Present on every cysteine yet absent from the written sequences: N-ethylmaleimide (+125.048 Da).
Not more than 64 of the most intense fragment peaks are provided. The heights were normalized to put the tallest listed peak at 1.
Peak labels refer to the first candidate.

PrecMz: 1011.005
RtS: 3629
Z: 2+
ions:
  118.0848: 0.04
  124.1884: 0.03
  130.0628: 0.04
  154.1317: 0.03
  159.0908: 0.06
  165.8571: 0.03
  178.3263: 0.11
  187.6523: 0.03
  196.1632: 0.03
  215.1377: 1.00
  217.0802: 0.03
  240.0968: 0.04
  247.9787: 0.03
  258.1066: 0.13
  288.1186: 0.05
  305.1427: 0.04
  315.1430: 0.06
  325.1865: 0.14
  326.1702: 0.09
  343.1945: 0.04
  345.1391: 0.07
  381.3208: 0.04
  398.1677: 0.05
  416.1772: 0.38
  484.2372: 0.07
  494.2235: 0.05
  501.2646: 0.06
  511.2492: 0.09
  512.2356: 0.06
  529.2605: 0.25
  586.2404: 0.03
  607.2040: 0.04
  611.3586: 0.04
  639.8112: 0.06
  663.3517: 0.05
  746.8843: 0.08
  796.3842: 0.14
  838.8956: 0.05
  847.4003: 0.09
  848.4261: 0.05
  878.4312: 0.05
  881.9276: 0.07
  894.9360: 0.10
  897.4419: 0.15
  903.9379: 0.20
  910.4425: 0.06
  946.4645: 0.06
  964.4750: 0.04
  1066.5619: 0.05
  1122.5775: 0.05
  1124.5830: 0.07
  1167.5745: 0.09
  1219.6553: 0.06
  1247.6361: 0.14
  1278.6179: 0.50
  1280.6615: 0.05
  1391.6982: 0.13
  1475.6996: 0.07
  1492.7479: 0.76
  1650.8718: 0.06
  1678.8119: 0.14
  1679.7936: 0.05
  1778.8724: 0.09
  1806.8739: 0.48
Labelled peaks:
118.0848  y1 +V
215.1377  y2 +P
343.1945  y3 +Q
1124.5830  y11
1280.6615  y12 +R
288.1186  b3 +ASE
416.1772  b4 +Q
529.2605  b5 +I
897.4419  b8 +PDR
1247.6361  b12
1391.6982  b14 +GS
1492.7479  b15 +T
746.8843  b15 2+
1678.8119  b16 +W
1806.8739  b17 +Q
903.9379  b17 2+
325.1865  y3-H2O
326.1702  y3-NH3
398.1677  b4-H2O
511.2492  b5-H2O
512.2356  b5-NH3
1475.6996  b15-NH3
894.9360  b17-H2O 2+
501.2646  a5
1778.8724  a17
217.0802  int SE
240.0968  int EQ-H2O
258.1066  int EQ
315.1430  int WQ
345.1391  int SEQ
159.0908  imm. W
Candidate sequences:
1. ASEQIPDRPGPVGSTWQPV: 0.99
Mods: none; Calculated monoisotopic mass: 2020.0014 Da; Explained intensity: 70%; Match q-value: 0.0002; Measured neutral mass: 2019.995 Da

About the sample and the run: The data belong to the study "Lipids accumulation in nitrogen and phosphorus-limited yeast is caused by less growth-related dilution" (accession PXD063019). Species in the dataset: Yarrowia lipolytica and Rhodotorula toruloides. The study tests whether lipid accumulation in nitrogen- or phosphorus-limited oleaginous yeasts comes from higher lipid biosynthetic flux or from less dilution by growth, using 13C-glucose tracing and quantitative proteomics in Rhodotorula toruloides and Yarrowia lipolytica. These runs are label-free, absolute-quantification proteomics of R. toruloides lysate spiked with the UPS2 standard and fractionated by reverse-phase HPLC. The sample: strain: IFO0880; material: cells; method: label-free data-dependent acquisition, Orbitrap Fusion Lumos. The proteins had been digested by trypsin. The fragments were produced by HCD.